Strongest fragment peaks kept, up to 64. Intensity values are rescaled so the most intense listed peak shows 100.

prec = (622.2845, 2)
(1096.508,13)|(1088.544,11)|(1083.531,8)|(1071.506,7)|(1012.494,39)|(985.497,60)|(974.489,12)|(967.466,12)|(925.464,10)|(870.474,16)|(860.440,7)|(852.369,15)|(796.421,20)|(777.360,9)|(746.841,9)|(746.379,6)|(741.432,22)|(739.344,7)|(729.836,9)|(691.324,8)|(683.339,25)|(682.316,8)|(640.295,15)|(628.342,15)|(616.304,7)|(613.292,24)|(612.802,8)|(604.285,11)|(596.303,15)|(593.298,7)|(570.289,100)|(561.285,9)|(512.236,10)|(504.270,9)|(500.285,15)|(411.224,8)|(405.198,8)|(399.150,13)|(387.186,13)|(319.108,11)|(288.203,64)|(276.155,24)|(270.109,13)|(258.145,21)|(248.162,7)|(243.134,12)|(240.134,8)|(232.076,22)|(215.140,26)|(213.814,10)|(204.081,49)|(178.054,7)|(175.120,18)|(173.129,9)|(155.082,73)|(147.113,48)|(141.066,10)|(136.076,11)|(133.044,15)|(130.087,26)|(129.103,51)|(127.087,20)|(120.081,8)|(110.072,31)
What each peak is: 147.11: y1+ +K | 248.16: y2+ +T | 411.22: y3+ +Y | 596.30: y5+ +GQ | 683.34: y6+ +S | 796.42: y7+ +L | 925.46: y8+ +E | 1012.49: y9+ +S | 1083.53: y10+ +A | 232.08: b2+ +C(+57.02)A | 319.11: b3+ +S | 129.10: y1-H2O+ | 130.09: y1-NH3+ | 133.04: a1+ | 204.08: a2+ | 240.13: internal LSG-H2O | 258.15: internal LSG | 387.19: internal ELSG | 136.08: imm Y
Proposed peptide: C(+57.02)ASELSGQYTK - 0.99
Mass error: -0.5 ppm
Explained intensity: 33%
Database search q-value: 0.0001
Precursor neutral mass: 1242.554 Da

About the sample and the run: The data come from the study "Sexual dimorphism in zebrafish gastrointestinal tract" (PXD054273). The analysed material came from Danio rerio. The proteins were cleaved with trypsin. Acquisition: HCD on Q Exactive HF.